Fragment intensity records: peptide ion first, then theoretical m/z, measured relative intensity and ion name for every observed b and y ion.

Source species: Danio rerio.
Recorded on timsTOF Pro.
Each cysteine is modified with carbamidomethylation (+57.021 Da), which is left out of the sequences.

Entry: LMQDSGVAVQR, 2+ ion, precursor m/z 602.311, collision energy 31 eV
BEGIN PEAKS
1) mz 245.13 abund 15 (b2)
2) mz 303.18 abund 4 (y2)
3) mz 373.19 abund 11 (b3)
4) mz 402.25 abund 36 (y3)
5) mz 473.28 abund 100 (y4)
6) mz 488.22 abund 9 (b4)
7) mz 572.35 abund 22 (y5)
8) mz 575.25 abund 5 (b5)
9) mz 629.37 abund 42 (y6)
10) mz 632.27 abund 10 (b6)
11) mz 716.40 abund 65 (y7)
12) mz 802.38 abund 4 (b8)
13) mz 831.43 abund 93 (y8)
14) mz 959.49 abund 62 (y9)
15) mz 1090.53 abund 15 (y10)
END PEAKS

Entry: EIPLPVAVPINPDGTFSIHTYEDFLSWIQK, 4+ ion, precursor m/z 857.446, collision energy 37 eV
BEGIN PEAKS
1) mz 243.13 abund 59 (b2)
2) mz 275.17 abund 45 (y2)
3) mz 340.19 abund 52 (b3)
4) mz 388.26 abund 46 (y3)
5) mz 453.27 abund 39 (b4)
6) mz 461.26 abund 33 (y7(2+))
7) mz 550.32 abund 39 (b5)
8) mz 574.33 abund 55 (y4)
9) mz 649.39 abund 51 (b6)
10) mz 661.37 abund 72 (y5)
11) mz 720.43 abund 78 (b7)
12) mz 774.45 abund 26 (y6)
13) mz 783.88 abund 27 (y12(2+))
14) mz 819.50 abund 100 (b8)
15) mz 916.55 abund 24 (b9)
16) mz 921.52 abund 12 (y7)
17) mz 957.48 abund 74 (y15(2+))
18) mz 1008.00 abund 41 (y16(2+))
19) mz 1029.63 abund 56 (b10)
20) mz 1036.51 abund 46 (y17(2+))
21) mz 1036.55 abund 11 (y8)
22) mz 1094.02 abund 53 (y18(2+))
23) mz 1142.55 abund 52 (y19(2+))
24) mz 1143.68 abund 22 (b11)
25) mz 1199.57 abund 44 (y20(2+))
26) mz 1256.11 abund 26 (y21(2+))
27) mz 1304.64 abund 11 (y22(2+))
END PEAKS

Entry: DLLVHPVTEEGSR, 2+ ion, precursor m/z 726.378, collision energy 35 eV
BEGIN PEAKS
1) mz 229.12 abund 73 (b2)
2) mz 319.17 abund 9 (y3)
3) mz 342.20 abund 86 (b3)
4) mz 441.27 abund 50 (b4)
5) mz 448.22 abund 19 (y4)
6) mz 577.26 abund 8 (y5)
7) mz 578.33 abund 83 (b5)
8) mz 678.31 abund 10 (y6)
9) mz 774.45 abund 31 (b7)
10) mz 874.43 abund 100 (y8)
11) mz 875.50 abund 34 (b8)
12) mz 1004.54 abund 54 (b9)
13) mz 1011.49 abund 10 (y9)
14) mz 1110.55 abund 11 (y10)
END PEAKS

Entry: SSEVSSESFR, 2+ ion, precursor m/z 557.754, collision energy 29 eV
BEGIN PEAKS
1) mz 304.11 abund 52 (b3)
2) mz 403.18 abund 76 (b4)
3) mz 409.22 abund 55 (y3)
4) mz 490.21 abund 49 (b5)
5) mz 538.26 abund 68 (y4)
6) mz 625.29 abund 76 (y5)
7) mz 706.29 abund 35 (b7)
8) mz 712.33 abund 100 (y6)
9) mz 811.39 abund 55 (y7)
10) mz 940.39 abund 52 (b9)
11) mz 940.44 abund 66 (y8)
12) mz 1027.47 abund 25 (y9)
END PEAKS

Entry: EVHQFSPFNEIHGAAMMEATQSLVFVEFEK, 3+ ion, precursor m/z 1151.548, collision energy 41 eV
BEGIN PEAKS
1) mz 366.18 abund 35 (b3)
2) mz 494.24 abund 47 (b4)
3) mz 552.27 abund 100 (y4)
4) mz 641.30 abund 68 (b5)
5) mz 728.34 abund 64 (b6)
6) mz 798.40 abund 29 (y6)
7) mz 832.89 abund 32 (b15(2+))
8) mz 897.47 abund 15 (y7)
END PEAKS

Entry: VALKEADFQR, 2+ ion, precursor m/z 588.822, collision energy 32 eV
BEGIN PEAKS
1) mz 303.18 abund 38 (y2)
2) mz 450.25 abund 100 (y3)
3) mz 541.33 abund 14 (b5)
4) mz 565.27 abund 45 (y4)
5) mz 612.37 abund 32 (b6)
6) mz 636.31 abund 68 (y5)
7) mz 765.35 abund 77 (y6)
8) mz 893.45 abund 13 (y7)
9) mz 1006.53 abund 13 (y8)
END PEAKS

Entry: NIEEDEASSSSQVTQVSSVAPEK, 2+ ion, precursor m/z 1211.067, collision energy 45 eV
BEGIN PEAKS
1) mz 228.13 abund 29 (b2)
2) mz 276.16 abund 37 (y2)
3) mz 373.21 abund 100 (y3)
4) mz 444.25 abund 61 (y4)
5) mz 543.31 abund 24 (y5)
6) mz 601.25 abund 81 (b5)
7) mz 630.35 abund 41 (y6)
8) mz 717.38 abund 40 (y7)
9) mz 730.29 abund 13 (b6)
10) mz 801.33 abund 10 (b7)
11) mz 816.45 abund 55 (y8)
12) mz 888.36 abund 38 (b8)
13) mz 944.50 abund 59 (y9)
14) mz 975.39 abund 37 (b9)
15) mz 1045.55 abund 53 (y10)
16) mz 1144.62 abund 22 (y11)
17) mz 1446.74 abund 31 (y14)
END PEAKS

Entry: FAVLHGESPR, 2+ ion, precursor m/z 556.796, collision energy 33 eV
BEGIN PEAKS
1) mz 219.11 abund 19 (b2)
2) mz 272.17 abund 15 (y2)
3) mz 318.18 abund 27 (b3)
4) mz 359.20 abund 15 (y3)
5) mz 431.27 abund 4 (b4)
6) mz 488.25 abund 19 (y4)
7) mz 545.27 abund 100 (y5)
8) mz 568.32 abund 19 (b5)
9) mz 625.35 abund 25 (b6)
10) mz 682.33 abund 68 (y6)
11) mz 754.39 abund 16 (b7)
12) mz 795.41 abund 23 (y7)
13) mz 841.42 abund 8 (b8)
14) mz 894.48 abund 6 (y8)
15) mz 965.52 abund 17 (y9)
END PEAKS

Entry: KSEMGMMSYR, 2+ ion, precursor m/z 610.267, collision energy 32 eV
BEGIN PEAKS
1) mz 216.13 abund 16 (b2)
2) mz 338.18 abund 15 (y2)
3) mz 345.18 abund 56 (b3)
4) mz 425.21 abund 27 (y3)
5) mz 476.22 abund 36 (b4)
6) mz 556.25 abund 45 (y4)
7) mz 664.28 abund 31 (b6)
8) mz 687.30 abund 44 (y5)
9) mz 744.32 abund 100 (y6)
10) mz 795.32 abund 10 (b7)
11) mz 875.36 abund 99 (y7)
12) mz 882.35 abund 6 (b8)
13) mz 1004.40 abund 29 (y8)
14) mz 1091.43 abund 52 (y9)
END PEAKS